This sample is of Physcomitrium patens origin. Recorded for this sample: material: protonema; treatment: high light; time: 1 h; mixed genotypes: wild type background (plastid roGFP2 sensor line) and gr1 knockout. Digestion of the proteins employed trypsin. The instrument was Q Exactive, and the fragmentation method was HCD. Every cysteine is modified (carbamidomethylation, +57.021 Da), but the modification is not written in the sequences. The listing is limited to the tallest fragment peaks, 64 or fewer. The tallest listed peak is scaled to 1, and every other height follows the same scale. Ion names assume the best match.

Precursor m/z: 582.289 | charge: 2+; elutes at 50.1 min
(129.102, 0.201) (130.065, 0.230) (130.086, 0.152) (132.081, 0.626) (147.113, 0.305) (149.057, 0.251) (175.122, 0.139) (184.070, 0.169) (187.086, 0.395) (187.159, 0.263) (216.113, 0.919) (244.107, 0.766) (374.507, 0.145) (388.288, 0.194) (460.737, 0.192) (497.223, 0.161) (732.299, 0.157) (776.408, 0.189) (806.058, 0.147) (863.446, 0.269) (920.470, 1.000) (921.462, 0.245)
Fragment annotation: 147.113 -> y(1) +K, 388.288 -> y(3) +KL, 776.408 -> y(7), 863.446 -> y(8) +S, 920.470 -> y(9) +G, 460.737 -> y(9)^2, 244.107 -> b(2) +GW, 129.102 -> y(1)-H2O, 130.086 -> y(1)-NH3, 216.113 -> a(2)
Peptide call: GWGSGSEDKLK
Certainty: 99%
Lower-ranked matches: none in contention
Theoretical neutral mass: 1162.5619 Da; Matched intensity: 59%; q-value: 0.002; Observed mass: 1162.563 Da; Residues the ladder does not order: G1-W2, G5-D8, K9-L10